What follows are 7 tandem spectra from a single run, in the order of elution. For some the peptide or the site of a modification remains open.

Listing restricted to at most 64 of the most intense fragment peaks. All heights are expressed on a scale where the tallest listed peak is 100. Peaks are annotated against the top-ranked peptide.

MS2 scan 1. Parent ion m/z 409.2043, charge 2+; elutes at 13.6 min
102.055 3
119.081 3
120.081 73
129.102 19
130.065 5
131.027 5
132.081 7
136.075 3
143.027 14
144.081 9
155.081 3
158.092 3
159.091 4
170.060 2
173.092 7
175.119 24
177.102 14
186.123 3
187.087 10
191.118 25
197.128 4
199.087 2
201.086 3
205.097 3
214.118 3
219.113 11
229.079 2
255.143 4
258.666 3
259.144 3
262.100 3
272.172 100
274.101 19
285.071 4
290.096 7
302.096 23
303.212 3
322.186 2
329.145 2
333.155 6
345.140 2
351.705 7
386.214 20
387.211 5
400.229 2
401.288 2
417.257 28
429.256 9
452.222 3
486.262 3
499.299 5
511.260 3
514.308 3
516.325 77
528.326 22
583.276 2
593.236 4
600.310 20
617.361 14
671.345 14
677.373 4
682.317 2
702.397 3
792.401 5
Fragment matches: no ion series assigned
Peptide: unassigned

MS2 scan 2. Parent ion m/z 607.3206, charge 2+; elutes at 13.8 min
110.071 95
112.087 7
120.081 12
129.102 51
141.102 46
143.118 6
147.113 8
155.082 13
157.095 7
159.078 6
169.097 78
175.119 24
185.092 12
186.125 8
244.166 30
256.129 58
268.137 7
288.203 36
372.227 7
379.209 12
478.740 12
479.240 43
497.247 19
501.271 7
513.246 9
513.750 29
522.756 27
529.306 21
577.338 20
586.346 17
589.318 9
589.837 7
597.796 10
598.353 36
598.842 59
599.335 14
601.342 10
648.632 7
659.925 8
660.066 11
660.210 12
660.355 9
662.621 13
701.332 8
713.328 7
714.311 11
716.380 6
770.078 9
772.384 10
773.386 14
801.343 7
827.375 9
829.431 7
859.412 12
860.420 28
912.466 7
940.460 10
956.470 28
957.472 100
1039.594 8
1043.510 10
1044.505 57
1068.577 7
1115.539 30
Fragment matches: no ion series assigned
Peptide: no peptide assigned

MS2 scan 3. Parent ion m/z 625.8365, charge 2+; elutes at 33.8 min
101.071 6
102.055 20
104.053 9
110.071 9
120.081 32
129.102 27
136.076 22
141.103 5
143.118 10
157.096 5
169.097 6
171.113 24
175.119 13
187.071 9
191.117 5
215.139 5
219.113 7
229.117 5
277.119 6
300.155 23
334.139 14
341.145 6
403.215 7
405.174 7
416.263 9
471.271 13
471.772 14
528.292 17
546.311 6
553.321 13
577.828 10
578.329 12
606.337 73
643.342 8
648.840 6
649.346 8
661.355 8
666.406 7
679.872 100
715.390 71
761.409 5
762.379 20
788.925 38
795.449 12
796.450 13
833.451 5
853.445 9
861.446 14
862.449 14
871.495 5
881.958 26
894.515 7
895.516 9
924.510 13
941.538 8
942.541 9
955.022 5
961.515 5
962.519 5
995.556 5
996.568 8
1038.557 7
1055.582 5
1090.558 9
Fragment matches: no ion series assigned
Peptide: no confident match

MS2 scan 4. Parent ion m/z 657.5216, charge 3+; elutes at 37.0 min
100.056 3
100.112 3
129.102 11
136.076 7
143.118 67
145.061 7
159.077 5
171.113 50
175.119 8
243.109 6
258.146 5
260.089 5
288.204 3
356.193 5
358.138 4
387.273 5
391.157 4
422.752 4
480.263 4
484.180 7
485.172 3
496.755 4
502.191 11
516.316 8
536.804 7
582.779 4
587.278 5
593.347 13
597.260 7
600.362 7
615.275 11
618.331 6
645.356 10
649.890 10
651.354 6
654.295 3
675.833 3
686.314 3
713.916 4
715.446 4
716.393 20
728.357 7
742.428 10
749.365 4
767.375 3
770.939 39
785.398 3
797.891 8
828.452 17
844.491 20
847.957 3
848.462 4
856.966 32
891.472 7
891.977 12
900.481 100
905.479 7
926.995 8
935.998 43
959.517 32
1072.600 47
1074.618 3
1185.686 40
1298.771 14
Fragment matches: no ion series assigned
Peptide: none found
Some peaks fit a peptide that may have been co-isolated: VASGDGGQIIIDKAEEVLR (3+), giving b2 171.113, y1 175.119, b3 258.146, y2 288.204, y3 387.273, y4 516.316, y5 645.356, y6 716.393, y7 844.491, y8 959.517, y9 1072.600, y10 1185.686, y11 1298.771

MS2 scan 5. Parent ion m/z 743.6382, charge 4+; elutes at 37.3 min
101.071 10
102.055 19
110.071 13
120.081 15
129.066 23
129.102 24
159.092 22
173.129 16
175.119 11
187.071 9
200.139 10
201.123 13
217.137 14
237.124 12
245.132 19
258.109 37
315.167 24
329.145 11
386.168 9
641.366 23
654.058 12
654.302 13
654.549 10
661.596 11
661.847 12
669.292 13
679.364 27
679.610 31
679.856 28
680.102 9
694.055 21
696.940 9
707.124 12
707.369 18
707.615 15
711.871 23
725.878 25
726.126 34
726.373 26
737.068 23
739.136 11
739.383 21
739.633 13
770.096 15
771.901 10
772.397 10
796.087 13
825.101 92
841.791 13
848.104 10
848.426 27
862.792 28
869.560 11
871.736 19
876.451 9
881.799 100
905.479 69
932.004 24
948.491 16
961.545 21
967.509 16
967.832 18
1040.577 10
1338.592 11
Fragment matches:
- 771.901: y13(2+)
- 796.087: y20(3+)
- 825.101: y21(3+) +S
- 862.792: y22(3+) +I
- 881.799: y23(3+) +G
- 905.479: y24(3+) +A
- 679.364: y24(4+)
- 948.491: y25(3+) +E
- 725.878: y26(4+) +G
- 129.066: b2 +AG
- 258.109: b3 +E
- 329.145: b4 +A
- 386.168: b5 +G
- 101.071: a2
- 739.136: parent-18(4+)
- 739.383: parent-17(4+)
- 102.055: imm. E
- 679.610: y24(4+) iso1
- 679.856: y24(4+) iso2
- 680.102: y24(4+) iso3
- 726.126: y26(4+) iso1
- 726.373: y26(4+) iso2
- 739.633: parent-17(4+) iso1
- 772.397: y13(2+) iso1
Peptide: AGEAGISTKITREDMAEAIEELRRPLD
Match probability: 0.90
Precursor error: +5.3 ppm
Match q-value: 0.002

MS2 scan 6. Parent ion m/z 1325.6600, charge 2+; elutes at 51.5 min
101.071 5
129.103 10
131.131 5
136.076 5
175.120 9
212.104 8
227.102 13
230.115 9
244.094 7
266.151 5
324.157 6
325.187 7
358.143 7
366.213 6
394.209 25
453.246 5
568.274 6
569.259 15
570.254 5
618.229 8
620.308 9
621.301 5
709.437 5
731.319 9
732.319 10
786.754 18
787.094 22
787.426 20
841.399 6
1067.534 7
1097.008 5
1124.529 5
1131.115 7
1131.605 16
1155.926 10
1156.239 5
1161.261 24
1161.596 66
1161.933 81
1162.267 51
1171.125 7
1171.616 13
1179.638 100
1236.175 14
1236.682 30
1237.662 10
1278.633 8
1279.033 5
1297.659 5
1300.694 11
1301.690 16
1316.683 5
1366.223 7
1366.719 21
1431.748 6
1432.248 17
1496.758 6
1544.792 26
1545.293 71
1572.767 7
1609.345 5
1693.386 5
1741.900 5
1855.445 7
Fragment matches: no ion series assigned
Peptide: not identified

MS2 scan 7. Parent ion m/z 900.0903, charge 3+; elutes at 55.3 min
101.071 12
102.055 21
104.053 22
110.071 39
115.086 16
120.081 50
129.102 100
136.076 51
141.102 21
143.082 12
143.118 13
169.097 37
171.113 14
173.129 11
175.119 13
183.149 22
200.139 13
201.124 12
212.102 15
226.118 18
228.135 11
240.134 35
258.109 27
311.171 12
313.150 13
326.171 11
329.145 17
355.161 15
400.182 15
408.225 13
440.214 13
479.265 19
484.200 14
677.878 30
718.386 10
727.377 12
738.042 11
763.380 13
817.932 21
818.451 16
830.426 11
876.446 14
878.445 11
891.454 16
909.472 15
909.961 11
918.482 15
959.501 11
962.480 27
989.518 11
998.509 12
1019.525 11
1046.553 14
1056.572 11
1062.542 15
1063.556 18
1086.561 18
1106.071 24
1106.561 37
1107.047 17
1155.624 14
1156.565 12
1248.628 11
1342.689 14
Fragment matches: no ion series assigned
Peptide: none found

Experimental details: The sample was taken from Akkermansia muciniphila ATCC BAA-835. The study examines how the gut bacterium Akkermansia muciniphila MucT adapts at the proteome level to dietary proanthocyanidins, with attention to iron acquisition and xenosiderophore uptake. Cultures were grown in basal medium with cranberry PACs, grape skin PACs, urolithin A or a vehicle control, in triplicate, and harvested after 12 and 21 hours. The protease here was trypsin. Fragmentation was carried out by HCD, with Orbitrap Exploris 480 as the instrument.